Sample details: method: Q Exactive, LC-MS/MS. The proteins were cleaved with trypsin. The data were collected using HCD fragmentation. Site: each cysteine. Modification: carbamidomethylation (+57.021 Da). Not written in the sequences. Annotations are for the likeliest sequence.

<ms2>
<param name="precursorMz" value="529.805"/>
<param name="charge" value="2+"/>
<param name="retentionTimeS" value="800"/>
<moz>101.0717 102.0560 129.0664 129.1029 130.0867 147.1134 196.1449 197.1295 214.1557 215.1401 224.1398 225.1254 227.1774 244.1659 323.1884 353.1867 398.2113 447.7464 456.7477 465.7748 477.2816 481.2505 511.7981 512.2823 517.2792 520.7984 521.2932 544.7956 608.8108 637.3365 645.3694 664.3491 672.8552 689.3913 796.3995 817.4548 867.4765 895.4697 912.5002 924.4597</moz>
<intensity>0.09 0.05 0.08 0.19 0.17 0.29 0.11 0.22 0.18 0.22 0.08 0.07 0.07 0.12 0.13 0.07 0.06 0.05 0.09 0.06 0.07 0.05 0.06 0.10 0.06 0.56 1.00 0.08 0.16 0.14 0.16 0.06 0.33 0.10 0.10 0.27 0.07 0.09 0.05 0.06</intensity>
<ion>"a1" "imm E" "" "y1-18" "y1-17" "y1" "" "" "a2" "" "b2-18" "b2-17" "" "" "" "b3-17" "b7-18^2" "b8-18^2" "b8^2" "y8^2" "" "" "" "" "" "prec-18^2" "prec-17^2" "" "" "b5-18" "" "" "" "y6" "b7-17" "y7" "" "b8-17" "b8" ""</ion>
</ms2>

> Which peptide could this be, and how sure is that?
QLQERTGVK 0.98

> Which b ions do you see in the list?
b8.

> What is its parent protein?
Far upstream element-binding protein 3 (FUBP3, Q96I24), residues 187 to 195.

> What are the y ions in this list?
y1, y6, y7 and y8.